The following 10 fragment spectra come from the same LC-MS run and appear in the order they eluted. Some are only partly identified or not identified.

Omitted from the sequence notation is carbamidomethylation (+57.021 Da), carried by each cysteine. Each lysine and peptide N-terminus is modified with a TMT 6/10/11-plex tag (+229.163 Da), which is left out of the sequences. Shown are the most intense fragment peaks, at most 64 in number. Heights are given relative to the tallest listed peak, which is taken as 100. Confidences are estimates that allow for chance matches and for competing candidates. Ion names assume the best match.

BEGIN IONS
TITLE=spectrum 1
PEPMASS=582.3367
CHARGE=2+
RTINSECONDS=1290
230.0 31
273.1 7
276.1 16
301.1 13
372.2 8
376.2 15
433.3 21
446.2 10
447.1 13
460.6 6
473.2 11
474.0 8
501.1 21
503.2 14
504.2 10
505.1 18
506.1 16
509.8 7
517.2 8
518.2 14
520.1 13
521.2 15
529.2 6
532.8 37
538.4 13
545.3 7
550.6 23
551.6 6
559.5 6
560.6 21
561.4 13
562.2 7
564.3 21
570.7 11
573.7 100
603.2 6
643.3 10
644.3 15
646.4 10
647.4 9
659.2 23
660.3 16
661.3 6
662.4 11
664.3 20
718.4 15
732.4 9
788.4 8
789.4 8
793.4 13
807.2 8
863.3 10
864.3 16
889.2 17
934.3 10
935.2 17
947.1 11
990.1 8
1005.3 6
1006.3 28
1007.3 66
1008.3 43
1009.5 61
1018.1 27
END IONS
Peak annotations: 446.2 is y4; 503.2 is y5; 659.2 is y6; 505.1 is b3; 718.4 is b5; 789.4 is b6; 643.3 is b4-H2O; 644.3 is b4-NH3; 376.2 is a2
Candidate: SSTRGASLR
Reliability: less likely, 35%
Other possibilities: SEAEAAK (less likely, 20%); something else (about even, 45%)
More than one sequence is compatible with the scan.

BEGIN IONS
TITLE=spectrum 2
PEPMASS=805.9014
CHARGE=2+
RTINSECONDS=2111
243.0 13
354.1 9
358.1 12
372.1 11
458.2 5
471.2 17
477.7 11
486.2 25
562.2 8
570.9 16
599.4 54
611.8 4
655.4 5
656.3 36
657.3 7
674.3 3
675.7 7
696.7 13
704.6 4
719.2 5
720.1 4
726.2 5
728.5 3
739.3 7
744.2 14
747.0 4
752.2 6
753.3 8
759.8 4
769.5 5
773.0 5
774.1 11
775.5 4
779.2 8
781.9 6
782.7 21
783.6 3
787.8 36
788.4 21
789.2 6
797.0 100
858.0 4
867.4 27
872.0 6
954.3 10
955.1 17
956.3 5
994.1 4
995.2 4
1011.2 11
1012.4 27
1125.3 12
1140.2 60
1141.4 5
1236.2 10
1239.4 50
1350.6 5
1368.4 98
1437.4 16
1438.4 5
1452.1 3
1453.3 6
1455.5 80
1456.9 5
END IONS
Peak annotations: 243.0 is y2; 372.1 is y3; 471.2 is y4; 744.2 is y7; 955.1 is y9; 1012.4 is y10; 1125.3 is y11; 358.1 is b1; 486.2 is b2; 599.4 is b3; 656.3 is b4; 753.3 is b5; 867.4 is b6; 954.3 is b7; 1011.2 is b8; 1140.2 is b9; 1239.4 is b10; 1368.4 is b11; 1455.5 is b12; 354.1 is y3-H2O; 726.2 is y7-H2O; 1350.6 is b11-H2O; 458.2 is a2; 797.0 is p-H2O²⁺; 956.3 is y9 13C
Candidate: QQLGPNSGEVESH
Reliability: almost certain, 99%
Other possibilities: none
Chemical formula: C64[13C]4H108N19[15N]O25

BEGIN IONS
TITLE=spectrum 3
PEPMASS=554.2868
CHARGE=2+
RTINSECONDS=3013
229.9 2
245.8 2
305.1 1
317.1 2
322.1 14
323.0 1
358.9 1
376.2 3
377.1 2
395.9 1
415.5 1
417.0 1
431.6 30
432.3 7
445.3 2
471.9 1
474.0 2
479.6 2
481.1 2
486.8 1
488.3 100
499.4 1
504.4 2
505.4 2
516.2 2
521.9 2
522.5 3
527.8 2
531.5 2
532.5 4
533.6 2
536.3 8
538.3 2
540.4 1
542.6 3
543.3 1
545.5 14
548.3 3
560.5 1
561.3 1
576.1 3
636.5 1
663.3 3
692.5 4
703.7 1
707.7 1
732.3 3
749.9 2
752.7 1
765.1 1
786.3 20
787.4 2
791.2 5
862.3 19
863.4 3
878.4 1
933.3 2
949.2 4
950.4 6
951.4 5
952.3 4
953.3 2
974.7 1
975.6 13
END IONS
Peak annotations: 576.1 is b4; 862.3 is b7; 975.6 is b8; 548.3 is a4; 545.5 is p-H2O²⁺; 863.4 is b7 13C
Candidate: SGAMSQALN
Reliability: more likely than not, 80%
Other possibilities: something else (less likely, 20%)

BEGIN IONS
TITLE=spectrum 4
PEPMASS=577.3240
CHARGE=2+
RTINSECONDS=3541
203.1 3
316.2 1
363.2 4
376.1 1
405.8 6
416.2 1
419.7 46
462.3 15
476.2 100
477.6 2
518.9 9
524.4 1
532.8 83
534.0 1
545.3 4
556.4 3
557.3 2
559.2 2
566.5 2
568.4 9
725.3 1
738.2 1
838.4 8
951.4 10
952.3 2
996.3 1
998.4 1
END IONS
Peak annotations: 203.1 is y2; 316.2 is y3; 725.3 is b4; 363.2 is b4²⁺; 838.4 is b5; 419.7 is b5²⁺; 951.4 is b6; 476.2 is b6²⁺; 532.8 is b7²⁺; 568.4 is p-H2O²⁺; 952.3 is b6 13C
Candidate: DHENIIIA
Reliability: almost certain, 98%
Other possibilities: none
Chemical formula: C48[13C]4H85N12[15N]O16

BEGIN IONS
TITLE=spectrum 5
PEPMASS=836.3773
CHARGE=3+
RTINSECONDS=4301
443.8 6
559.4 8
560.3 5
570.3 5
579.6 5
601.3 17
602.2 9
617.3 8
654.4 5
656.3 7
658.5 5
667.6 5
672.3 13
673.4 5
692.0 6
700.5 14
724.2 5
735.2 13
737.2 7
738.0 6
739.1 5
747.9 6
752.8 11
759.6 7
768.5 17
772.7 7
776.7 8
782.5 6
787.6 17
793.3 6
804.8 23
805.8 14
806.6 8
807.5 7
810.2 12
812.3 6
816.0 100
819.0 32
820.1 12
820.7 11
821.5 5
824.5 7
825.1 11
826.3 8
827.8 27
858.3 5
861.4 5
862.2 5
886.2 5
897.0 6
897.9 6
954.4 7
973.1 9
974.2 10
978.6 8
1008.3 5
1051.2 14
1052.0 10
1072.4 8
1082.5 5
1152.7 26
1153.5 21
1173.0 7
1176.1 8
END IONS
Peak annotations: 601.3 is y4; 700.5 is y5; 825.1 is y13²⁺; 559.4 is b3; 672.3 is b4; 787.6 is b5; 858.3 is b6; 654.4 is b4-H2O; 602.2 is y4 13C; 673.4 is b4 13C
Candidate: EVTIN(deam)ADTTCGNDWVCEHR
Reliability: about even, 45%
Other possibilities: EVTINADTTCGN(deam)DWVCEHR (less likely, 10%); something else (about even, 45%)
Same sequence; the site is what is uncertain.

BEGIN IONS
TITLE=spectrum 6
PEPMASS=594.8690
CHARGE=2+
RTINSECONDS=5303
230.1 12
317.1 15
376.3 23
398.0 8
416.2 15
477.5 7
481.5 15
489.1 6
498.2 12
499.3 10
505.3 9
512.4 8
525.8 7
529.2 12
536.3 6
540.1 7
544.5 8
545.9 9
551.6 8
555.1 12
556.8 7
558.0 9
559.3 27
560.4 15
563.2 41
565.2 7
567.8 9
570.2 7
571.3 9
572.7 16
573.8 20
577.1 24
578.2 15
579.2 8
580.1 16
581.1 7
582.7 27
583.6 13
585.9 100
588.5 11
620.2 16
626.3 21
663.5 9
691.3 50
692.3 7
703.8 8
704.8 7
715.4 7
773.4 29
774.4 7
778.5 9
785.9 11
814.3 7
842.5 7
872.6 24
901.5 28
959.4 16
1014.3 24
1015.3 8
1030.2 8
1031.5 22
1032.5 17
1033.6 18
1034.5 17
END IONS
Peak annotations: 498.2 is y4; 626.3 is y6; 773.4 is y7; 317.1 is b1; 416.2 is b2; 563.2 is b3; 620.2 is b4; 691.3 is b5; 901.5 is b7; 585.9 is p-H2O²⁺; 692.3 is b5 13C; 774.4 is y7 13C
Candidate: SVFGAPILR
Reliability: almost certain, 99%
Other possibilities: none
Chemical formula: C53[13C]4H94N13[15N]O13

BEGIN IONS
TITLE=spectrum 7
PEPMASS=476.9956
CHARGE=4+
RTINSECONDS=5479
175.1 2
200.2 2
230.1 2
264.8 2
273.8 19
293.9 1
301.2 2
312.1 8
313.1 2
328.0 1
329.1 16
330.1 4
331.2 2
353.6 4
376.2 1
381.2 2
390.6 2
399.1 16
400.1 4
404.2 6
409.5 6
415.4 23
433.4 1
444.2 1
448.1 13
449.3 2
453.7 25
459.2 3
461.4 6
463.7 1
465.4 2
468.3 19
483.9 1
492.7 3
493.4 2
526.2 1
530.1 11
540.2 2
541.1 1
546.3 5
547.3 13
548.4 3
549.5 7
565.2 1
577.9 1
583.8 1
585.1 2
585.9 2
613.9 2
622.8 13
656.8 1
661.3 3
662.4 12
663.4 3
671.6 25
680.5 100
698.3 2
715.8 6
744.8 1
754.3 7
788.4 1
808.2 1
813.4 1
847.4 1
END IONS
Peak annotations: 175.1 is y1; 312.1 is y2; 399.1 is y3; 546.3 is y4; 273.8 is y4²⁺; 661.3 is y5; 461.4 is y7²⁺; 530.1 is y8²⁺; 415.4 is y10³⁺; 453.7 is y11³⁺; 329.1 is b1; 547.3 is b3; 662.4 is b4; 492.7 is b7²⁺; 680.5 is b10²⁺; 301.2 is a1; 622.8 is b9²⁺ or y10²⁺; 671.6 is b10-H2O²⁺ or y11-NH3²⁺; 400.1 is y3 13C; 548.4 is b3 13C; 663.4 is b4 13C
Candidate: VFAN(deam)GQHLFDFSHR
Reliability: almost certain, 98%
Other possibilities: none
Chemical formula: C85[13C]4H126N23[15N]O23

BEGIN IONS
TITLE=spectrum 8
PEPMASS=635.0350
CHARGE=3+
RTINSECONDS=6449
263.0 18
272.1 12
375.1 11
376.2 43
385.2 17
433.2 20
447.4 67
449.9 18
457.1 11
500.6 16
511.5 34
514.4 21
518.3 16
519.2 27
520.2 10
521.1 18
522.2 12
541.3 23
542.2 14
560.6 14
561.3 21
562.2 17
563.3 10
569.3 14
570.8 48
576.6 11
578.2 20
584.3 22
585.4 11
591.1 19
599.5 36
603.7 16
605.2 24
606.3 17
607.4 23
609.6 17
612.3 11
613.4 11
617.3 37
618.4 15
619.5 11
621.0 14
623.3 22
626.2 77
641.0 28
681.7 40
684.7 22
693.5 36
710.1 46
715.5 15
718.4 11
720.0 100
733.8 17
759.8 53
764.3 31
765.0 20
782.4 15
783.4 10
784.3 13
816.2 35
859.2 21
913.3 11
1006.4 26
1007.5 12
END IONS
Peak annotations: 272.1 is y2; 385.2 is y3; 541.3 is y5; 782.4 is y7; 511.5 is b7²⁺; 561.3 is b8²⁺; 681.7 is b10²⁺; 759.8 is b12²⁺
Candidate: SVTLNN(deam)YVQLGVLPR
Reliability: less likely, 25%
Other possibilities: SVTLN(deam)NYVQLGVLPR (less likely, 25%); DQIAQLEASLSAAK (less likely, 20%); something else (less likely, 30%)

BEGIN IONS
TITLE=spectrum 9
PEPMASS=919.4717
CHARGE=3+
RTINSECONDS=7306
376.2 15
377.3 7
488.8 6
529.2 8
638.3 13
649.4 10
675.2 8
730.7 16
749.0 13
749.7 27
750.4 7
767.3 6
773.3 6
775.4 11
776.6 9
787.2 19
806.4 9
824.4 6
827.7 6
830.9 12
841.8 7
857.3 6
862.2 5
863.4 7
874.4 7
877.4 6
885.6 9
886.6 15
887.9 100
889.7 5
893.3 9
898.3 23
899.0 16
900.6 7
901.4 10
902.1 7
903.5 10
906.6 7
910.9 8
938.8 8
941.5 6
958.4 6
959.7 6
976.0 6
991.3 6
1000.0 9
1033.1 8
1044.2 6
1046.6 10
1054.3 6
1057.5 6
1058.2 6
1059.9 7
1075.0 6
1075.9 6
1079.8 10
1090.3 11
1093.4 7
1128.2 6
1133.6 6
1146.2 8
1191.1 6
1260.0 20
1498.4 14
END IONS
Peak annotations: 376.2 is y1; 638.3 is y3; 775.4 is y4; 749.7 is y9²⁺; 675.2 is b4; 1133.6 is b17²⁺; 1191.1 is b18²⁺; 886.6 is y5-H2O; 958.4 is b7-H2O; 1057.5 is b8-H2O; 1090.3 is y6 or y16-H2O²⁺
Candidate: SNEDTLSVALPYFWEHFDK
Reliability: almost certain, 99%
Other possibilities: none
Chemical formula: C123[13C]8H188N26[15N]2O37

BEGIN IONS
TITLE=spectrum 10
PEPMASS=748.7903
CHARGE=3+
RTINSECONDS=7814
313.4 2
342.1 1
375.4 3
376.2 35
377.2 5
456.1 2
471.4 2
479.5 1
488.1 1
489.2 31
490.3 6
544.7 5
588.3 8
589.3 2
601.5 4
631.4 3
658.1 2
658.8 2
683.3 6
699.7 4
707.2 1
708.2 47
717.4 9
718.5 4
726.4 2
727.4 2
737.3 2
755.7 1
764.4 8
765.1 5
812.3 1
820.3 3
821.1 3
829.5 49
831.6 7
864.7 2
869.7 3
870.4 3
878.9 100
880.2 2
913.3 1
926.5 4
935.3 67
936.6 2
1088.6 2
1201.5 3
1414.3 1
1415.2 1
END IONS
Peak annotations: 376.2 is y1; 489.2 is y2; 588.3 is y3; 717.4 is y4; 631.4 is b4; 831.6 is b6; 1088.6 is b9; 544.7 is b9²⁺; 1201.5 is b10; 601.5 is b10²⁺; 708.2 is b12²⁺; 764.4 is b13²⁺; 829.5 is b14²⁺; 878.9 is b15²⁺; 935.3 is b16²⁺; 726.4 is b5-H2O; 377.2 is y1 13C; 490.3 is y2 13C; 589.3 is y3 13C; 718.5 is y4 13C
Candidate: SNLSLSSGLLNVLEVLK
Reliability: almost certain, 99%
Other possibilities: none
Chemical formula: C95[13C]8H180N22[15N]2O30

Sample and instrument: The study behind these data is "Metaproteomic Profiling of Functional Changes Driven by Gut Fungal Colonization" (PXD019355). Taxon: Mus musculus. Conditions of this sample: material: jejunal tissue. The digestion used trypsin. How were the spectra acquired? On Orbitrap Fusion Lumos, using CID. Fragments were measured at unit resolution, so match them within 0.5 m/z.